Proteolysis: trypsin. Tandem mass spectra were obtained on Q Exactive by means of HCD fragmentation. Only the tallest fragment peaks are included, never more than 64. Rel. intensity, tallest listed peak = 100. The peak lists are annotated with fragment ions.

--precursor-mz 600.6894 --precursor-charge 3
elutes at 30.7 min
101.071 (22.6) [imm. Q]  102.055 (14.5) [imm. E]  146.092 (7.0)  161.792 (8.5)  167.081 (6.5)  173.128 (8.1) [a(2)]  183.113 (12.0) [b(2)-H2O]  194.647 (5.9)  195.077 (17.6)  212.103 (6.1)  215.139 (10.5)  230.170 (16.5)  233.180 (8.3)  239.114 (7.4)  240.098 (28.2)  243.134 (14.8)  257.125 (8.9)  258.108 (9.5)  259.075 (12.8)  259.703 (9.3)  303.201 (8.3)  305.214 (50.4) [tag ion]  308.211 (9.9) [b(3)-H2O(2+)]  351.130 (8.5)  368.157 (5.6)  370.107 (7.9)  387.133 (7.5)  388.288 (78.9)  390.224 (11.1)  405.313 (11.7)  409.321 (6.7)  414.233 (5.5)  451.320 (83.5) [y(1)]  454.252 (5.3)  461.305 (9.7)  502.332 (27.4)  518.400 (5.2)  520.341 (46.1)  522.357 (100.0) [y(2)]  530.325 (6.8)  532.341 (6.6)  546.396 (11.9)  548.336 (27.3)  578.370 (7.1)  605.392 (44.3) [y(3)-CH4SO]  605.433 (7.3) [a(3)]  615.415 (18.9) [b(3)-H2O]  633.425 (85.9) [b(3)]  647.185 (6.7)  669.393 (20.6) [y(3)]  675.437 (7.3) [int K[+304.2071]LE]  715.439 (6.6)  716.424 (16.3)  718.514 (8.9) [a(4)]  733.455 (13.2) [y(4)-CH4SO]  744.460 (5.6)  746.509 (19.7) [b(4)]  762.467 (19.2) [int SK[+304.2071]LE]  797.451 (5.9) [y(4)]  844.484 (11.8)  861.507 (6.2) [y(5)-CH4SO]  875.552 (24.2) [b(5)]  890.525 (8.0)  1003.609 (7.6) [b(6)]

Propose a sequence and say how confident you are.
ISK[+304.2071]LEQQM[+15.9949]AK[+304.2071], 99%

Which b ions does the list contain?
b3, b4, b5 and b6.

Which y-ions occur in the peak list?
y1, y2, y3 and y4.

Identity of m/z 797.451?
For m/z 797.451, the assignment is y(4): the last 4 residues (QMAK), charge 1+.